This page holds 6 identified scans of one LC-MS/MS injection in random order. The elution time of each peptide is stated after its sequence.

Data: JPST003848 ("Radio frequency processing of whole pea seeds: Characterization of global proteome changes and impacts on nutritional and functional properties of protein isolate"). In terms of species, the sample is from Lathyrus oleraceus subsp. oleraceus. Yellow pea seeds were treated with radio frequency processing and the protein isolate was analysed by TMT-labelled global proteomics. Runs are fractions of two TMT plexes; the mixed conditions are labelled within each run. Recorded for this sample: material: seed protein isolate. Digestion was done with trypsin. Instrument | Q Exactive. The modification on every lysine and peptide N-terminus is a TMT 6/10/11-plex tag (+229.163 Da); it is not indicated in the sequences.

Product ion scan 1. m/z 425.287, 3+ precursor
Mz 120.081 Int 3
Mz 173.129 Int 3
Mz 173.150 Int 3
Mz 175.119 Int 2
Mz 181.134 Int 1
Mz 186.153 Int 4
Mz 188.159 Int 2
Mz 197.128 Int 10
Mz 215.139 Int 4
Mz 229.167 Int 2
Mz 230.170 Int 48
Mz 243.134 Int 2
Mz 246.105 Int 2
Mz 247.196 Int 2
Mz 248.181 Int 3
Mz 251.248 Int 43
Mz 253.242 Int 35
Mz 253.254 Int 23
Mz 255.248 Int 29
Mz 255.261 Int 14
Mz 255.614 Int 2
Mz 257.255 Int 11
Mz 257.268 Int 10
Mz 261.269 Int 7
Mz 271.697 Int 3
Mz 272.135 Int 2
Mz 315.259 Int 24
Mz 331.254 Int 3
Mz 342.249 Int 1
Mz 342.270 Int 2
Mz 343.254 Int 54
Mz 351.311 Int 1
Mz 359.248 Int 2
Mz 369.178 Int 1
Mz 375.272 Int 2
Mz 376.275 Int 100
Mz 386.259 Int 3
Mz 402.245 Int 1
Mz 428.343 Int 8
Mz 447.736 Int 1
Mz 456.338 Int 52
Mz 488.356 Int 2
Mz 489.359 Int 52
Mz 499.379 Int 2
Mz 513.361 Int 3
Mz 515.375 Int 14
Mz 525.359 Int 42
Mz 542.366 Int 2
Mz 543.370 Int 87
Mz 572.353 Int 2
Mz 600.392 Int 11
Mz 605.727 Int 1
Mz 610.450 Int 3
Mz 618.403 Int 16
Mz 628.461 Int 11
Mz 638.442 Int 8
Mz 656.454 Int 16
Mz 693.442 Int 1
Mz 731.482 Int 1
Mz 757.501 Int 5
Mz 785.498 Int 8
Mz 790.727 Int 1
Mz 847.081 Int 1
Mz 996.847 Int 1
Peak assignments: LE-CO internal 215.139, intact tag 230.170, LE internal 243.134, a1 315.259, b1 343.254, y1-NH3 359.248, y1 376.275, a2 428.343, b2 456.338, y2 489.359, a3 515.375, b3-H2O 525.359, b3 543.370, y3-H2O 600.392, y3 618.403, a4 628.461, b4-H2O 638.442, b4 656.454, y4 731.482, a5 757.501, b5 785.498
Peptide matches:
* LLSLELK [0.99]
Elution time: 67.8 minutes

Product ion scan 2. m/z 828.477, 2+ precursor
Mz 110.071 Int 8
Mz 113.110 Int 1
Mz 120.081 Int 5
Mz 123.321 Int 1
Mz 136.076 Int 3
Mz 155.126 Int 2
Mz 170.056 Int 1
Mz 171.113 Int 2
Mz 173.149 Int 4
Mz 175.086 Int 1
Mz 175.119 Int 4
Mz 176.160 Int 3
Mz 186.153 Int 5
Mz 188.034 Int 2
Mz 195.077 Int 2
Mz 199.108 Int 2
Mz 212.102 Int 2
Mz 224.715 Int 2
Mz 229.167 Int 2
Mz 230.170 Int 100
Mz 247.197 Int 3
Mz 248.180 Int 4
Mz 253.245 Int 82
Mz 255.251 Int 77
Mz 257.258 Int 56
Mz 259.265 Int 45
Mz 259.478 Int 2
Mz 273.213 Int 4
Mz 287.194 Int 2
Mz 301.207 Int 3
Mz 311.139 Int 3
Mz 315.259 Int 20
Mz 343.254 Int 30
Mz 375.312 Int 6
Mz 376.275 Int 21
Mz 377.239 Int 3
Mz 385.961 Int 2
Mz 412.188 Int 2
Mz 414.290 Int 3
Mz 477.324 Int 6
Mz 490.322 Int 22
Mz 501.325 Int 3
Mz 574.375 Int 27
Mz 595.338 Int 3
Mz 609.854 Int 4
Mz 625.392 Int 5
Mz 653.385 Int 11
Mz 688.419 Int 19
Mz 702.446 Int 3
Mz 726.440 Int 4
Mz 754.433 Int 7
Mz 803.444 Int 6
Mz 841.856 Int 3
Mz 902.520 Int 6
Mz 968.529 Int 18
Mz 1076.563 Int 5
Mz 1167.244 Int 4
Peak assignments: immonium F 120.081, immonium Y 136.076, intact tag 230.170, a1 315.259, b1 343.254, y1 376.275, FYT internal 412.188, y2 477.324, b2 490.322, y3 574.375, a3 625.392, b3 653.385, y4 688.419, a4 726.440, b4 754.433, y5 803.444, y6 902.520, b6 968.529
Peptide matches:
* IFYTVDNPTK [0.99]
Elution time: 57.6 minutes

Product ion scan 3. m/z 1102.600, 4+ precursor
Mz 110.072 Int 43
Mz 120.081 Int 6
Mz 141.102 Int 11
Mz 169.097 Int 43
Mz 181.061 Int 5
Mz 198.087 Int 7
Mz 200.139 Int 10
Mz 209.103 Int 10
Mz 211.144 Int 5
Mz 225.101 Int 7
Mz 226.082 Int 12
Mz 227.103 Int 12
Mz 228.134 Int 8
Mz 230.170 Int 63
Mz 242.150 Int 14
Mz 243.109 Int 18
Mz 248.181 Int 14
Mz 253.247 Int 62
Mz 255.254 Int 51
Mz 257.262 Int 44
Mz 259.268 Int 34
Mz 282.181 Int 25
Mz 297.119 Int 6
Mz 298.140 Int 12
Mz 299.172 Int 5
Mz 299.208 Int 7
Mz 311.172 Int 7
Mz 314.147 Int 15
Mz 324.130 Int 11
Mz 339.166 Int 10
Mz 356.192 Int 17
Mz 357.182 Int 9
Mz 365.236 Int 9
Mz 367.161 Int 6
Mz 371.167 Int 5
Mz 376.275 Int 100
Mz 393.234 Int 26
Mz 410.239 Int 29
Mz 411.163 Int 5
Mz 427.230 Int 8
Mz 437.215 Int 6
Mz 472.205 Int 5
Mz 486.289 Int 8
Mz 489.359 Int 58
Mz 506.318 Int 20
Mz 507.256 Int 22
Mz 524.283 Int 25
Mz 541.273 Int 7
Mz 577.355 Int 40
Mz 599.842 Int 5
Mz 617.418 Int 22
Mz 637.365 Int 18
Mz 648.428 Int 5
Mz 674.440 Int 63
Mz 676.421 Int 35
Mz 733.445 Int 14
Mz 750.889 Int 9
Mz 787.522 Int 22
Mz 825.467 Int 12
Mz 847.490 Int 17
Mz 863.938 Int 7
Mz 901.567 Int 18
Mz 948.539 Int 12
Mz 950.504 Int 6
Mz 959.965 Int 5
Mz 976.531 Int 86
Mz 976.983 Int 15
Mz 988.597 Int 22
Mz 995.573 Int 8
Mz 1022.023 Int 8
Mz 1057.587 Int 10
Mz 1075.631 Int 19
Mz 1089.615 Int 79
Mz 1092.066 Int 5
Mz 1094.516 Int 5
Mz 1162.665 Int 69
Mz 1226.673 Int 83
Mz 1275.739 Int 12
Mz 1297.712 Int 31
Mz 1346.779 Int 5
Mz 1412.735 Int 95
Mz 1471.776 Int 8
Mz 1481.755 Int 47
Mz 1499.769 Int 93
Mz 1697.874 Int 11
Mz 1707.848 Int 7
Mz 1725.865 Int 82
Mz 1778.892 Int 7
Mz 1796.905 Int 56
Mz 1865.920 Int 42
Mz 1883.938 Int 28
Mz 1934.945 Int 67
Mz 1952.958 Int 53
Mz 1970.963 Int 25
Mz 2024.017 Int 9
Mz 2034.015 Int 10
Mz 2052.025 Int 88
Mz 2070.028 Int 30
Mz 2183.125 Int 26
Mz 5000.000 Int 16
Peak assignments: immonium H 110.072, PA-CO internal 141.102, PA internal 169.097, NI-CO internal 200.139, HA internal 209.103, LP internal 211.144, PE internal 227.103, NI internal 228.134, intact tag 230.170, LQ internal 242.150, QN internal 243.109, LPA internal 282.181, PEA internal 298.140, NAI internal 299.172, QNA internal 314.147, HAD internal 324.130, LQN internal 356.192, a1 365.236, y1 376.275, b1 393.234, PALQ internal 410.239, HADS internal 411.163, ALQN internal 427.230, IHAD internal 437.215, PEASS internal 472.205, y7-NH3^2+ 486.289, y2 489.359, b2 506.318, PALQN internal 524.283, b3 577.355, y3 617.418, PALQNI internal 637.365, a4 648.428, y4 674.440, b4 676.421, b5 733.445, y5 787.522, b6 847.490, y6 901.567, a7 948.539, b7 976.531, b17-H2O^2+ 976.983, y7 988.597, y8 1075.631, b8 1089.615, b19^2+ 1092.066, y9 1162.665, b9 1226.673, y10 1275.739, b10 1297.712, y11 1346.779, b11 1412.735, a12 1471.776, b12-H2O 1481.755, b12 1499.769, a14 1697.874, b14-H2O 1707.848, b14 1725.865, b15-H2O 1778.892, b15 1796.905, b16-H2O 1865.920, b16 1883.938, b17-H2O 1952.958, b17 1970.963, b18-H2O 2052.025, b18 2070.028, b19 2183.125
Peptide matches:
* YIAVGNEIHADSPEASSVLPALQNIQNAISSSNLGQIK [0.99]
Elution time: 88.9 minutes

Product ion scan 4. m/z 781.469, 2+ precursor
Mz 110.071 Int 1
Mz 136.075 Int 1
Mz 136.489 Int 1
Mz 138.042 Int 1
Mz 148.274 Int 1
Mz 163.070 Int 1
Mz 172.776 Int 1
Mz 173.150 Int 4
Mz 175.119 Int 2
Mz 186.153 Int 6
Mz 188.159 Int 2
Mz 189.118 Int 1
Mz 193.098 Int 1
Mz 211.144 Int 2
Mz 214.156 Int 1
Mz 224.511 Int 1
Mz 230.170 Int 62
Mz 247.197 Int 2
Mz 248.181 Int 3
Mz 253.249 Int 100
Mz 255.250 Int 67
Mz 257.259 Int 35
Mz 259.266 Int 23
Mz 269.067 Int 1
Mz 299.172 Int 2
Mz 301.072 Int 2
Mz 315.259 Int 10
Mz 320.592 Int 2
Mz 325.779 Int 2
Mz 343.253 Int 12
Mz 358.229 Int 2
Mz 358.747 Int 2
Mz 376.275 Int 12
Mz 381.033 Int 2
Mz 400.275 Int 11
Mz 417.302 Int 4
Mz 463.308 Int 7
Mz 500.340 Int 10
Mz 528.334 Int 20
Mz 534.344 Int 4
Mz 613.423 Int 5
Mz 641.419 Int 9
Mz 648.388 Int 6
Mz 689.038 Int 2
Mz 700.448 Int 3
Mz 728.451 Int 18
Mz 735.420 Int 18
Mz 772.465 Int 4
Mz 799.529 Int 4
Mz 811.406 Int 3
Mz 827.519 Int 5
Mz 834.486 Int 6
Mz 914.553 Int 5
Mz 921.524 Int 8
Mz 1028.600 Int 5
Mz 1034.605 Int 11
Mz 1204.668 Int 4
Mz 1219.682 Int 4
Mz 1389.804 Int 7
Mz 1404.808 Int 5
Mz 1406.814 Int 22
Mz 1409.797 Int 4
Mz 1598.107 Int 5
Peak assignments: intact tag 230.170, GQL internal 299.172, a1 315.259, b1 343.253, y1 376.275, b2 400.275, y2 463.308, a3 500.340, b3 528.334, y3 534.344, a4 613.423, b4 641.419, y4 648.388, b5 728.451, y5 735.420, parent-H2O^2+ 772.465, a6 799.529, b6 827.519, y6 834.486, b7 914.553, y7 921.524, b8 1028.600, y8 1034.605, y10 1219.682
Peptide matches:
* LGQLSVSNASK [0.99]
Elution time: 47.9 minutes

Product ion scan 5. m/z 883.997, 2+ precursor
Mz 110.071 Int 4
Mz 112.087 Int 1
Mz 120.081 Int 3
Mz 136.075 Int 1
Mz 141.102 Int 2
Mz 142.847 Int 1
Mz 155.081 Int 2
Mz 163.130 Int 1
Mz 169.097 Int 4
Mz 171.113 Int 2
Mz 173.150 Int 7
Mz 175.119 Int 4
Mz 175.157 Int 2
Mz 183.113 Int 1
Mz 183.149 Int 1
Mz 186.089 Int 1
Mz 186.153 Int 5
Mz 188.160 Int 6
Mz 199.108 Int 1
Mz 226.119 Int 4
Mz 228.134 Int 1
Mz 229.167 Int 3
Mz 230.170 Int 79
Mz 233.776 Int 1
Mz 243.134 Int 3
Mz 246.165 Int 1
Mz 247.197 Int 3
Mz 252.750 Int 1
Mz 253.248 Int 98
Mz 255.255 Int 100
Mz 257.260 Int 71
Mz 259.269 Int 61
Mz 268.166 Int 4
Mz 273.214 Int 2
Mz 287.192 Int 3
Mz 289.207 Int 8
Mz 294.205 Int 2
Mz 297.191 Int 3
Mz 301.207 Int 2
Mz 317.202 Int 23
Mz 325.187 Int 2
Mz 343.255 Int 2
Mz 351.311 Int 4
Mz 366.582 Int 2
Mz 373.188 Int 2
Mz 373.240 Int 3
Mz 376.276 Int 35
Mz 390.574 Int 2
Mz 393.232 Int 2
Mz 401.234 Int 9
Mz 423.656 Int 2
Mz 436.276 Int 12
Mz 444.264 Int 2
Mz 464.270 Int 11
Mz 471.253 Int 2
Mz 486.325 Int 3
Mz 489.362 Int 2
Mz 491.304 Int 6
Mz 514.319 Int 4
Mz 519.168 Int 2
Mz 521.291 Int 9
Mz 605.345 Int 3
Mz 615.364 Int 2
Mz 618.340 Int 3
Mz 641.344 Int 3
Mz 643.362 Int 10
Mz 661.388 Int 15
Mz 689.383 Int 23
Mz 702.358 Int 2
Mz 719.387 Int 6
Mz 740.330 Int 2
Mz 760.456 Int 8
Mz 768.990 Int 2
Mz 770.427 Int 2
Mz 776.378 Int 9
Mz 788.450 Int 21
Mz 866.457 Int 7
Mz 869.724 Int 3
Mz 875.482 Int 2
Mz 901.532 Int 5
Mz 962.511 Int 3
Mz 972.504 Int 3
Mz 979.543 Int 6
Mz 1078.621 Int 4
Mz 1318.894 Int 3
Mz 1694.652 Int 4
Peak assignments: immonium F 120.081, GPA internal 226.119, intact tag 230.170, PAV internal 268.166, a1 289.207, b1 317.202, GPAV internal 325.187, FGPA internal 373.188, y1 376.276, a2 436.276, b2 464.270, y2 491.304, b3 521.291, y3 605.345, b4 618.340, y10-H2O^2+ 643.362, a5 661.388, b5 689.383, y4-NH3 702.358, y4 719.387, a6 760.456, b6 788.450, y5 866.457, parent-NH3^2+ 875.482, b7 901.532, y6-NH3 962.511, y6 979.543, y7 1078.621
Peptide matches:
* SFGPAVIFNNDK [0.99]
Elution time: 64.3 minutes

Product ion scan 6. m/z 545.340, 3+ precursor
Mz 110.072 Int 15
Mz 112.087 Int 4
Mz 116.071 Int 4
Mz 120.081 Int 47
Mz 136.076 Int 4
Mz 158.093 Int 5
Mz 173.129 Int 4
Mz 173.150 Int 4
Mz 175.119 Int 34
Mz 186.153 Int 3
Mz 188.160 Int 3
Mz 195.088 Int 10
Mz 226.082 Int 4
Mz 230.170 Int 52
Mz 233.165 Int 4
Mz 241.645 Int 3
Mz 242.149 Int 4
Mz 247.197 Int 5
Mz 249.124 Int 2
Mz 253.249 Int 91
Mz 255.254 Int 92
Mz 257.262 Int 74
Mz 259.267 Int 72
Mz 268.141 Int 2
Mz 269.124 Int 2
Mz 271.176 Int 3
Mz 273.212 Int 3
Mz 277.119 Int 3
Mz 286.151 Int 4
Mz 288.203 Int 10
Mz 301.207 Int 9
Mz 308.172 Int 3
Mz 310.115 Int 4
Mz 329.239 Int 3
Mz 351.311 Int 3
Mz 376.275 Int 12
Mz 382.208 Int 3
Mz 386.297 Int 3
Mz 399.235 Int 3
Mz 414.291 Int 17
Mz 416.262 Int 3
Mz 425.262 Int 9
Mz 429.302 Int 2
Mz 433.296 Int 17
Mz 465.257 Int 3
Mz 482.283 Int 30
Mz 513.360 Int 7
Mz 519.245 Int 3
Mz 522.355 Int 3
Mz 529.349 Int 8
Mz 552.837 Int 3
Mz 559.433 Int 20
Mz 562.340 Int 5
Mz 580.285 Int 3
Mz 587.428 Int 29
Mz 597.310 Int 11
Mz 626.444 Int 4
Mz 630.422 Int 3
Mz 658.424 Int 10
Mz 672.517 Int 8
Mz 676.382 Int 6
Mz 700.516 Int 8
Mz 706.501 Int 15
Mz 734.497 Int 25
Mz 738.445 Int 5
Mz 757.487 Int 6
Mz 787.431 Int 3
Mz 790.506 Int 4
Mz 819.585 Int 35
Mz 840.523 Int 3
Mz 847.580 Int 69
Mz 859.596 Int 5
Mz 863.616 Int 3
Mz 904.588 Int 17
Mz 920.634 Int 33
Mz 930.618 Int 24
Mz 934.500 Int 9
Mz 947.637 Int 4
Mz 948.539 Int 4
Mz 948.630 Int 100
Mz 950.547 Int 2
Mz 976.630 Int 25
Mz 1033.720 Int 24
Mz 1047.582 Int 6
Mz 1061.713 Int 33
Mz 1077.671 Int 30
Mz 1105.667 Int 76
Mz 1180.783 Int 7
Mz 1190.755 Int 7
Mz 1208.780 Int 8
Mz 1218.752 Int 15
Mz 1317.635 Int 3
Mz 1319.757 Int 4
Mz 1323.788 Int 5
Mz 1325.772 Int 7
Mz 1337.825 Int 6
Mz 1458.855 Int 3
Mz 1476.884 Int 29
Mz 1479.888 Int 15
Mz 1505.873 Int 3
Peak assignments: immonium R-NH3 112.087, immonium F 120.081, y1-NH3 158.093, y1 175.119, intact tag 230.170, y2-NH3 286.151, y3-NH3 399.235, y3 416.262, LFEE internal 519.245, y4 529.349, a1 559.433, b1 587.428, a2 672.517, b2 700.516, y6 787.431, a3 819.585, b3 847.580, y7 934.500, a4 948.630, b4 976.630, y8 1047.582, a5 1077.671, b5 1105.667, a6 1190.755, b6 1218.752
Peptide matches:
* KLFEEILQR [0.99]
Elution time: 59.8 minutes